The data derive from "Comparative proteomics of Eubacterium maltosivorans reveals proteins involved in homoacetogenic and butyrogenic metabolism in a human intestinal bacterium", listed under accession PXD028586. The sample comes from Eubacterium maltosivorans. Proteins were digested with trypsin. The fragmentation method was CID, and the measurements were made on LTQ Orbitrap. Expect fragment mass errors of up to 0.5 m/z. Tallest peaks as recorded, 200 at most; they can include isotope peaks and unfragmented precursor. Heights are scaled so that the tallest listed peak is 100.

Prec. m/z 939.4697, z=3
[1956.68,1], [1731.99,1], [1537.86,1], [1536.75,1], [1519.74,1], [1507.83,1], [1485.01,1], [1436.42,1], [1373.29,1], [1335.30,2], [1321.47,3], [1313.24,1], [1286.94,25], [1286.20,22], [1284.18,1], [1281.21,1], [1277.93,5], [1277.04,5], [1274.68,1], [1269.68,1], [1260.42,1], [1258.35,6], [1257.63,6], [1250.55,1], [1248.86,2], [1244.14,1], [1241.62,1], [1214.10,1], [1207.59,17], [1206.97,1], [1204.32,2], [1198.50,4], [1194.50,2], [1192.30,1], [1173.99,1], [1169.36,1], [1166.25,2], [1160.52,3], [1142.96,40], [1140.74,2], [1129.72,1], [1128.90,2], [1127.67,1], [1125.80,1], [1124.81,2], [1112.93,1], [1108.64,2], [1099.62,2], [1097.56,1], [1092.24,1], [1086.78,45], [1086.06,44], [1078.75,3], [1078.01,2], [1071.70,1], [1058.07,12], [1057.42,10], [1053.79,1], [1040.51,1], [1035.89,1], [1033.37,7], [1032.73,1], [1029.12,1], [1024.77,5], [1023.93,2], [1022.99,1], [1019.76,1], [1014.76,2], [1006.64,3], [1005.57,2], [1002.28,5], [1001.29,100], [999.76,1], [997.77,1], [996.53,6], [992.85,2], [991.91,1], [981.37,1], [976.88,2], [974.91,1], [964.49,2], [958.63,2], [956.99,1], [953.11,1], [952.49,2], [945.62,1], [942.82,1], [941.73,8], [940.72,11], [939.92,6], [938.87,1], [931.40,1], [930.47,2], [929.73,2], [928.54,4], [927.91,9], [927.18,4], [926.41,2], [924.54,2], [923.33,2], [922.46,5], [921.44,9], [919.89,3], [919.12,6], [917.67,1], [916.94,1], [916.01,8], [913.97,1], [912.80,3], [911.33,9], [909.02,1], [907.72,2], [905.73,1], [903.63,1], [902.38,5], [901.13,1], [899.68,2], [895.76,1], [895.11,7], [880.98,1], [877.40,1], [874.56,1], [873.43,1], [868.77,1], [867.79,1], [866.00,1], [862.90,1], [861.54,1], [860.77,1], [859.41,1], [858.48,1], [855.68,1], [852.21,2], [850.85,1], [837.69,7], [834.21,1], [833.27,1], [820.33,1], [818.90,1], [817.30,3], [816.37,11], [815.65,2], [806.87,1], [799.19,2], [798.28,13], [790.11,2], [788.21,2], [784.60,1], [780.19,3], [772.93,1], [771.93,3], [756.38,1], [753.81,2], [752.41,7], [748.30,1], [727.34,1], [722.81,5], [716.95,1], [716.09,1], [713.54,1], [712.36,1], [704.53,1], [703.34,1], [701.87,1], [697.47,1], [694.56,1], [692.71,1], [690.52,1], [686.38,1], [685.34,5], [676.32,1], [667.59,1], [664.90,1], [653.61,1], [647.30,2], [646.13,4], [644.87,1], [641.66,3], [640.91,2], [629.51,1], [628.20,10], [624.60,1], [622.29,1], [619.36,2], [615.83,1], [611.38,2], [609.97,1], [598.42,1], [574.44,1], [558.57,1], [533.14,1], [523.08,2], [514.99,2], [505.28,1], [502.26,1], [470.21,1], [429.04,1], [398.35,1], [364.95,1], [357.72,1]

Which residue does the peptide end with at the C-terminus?
Arginine (R).

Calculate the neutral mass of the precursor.
Neutral mass: 2815.387 Da; formula: (m/z − 1.00728) × 3.

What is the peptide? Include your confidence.
AC[Propionamide]GTELGLPDDMVYRQPFPGPGLGVR
P(correct): 99%
Other candidates: n/a

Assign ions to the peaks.
752.41	y8
899.68	y9
996.53	y10
640.91	y12 2+
771.93	y14 2+
895.11	y16 2+
1001.29	y18 2+
1057.42	y19 2+
1086.06	y20 2+
1142.96	y21 2+
1207.59	y22 2+
1257.63	y23 2+
1286.20	y24 2+
916.01	y25 3+
646.13	b6
816.37	b8
911.33	b16 2+
628.20	b6-H2O
685.34	b7-H2O
798.28	b8-H2O
647.30	b6 13C
686.38	b7-H2O 13C
799.19	b8-H2O 13C
817.30	b8 13C

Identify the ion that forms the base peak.
m/z 1001.29 is assigned as y18 2+, that is, the last 18 residues (PDDMVYRQPFPGPGLGVR), charge 2+.

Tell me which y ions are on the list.
y8, y9, y10, y12, y14, y16, y18, y19, y20, y21, y22, y23, y24 and y25.

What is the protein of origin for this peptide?
GMP synthase (glutamine-hydrolyzing) (CPZ25_011430, A0A4V1GM36), residues 296 to 321.

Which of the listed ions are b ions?
b6, b8 and b16.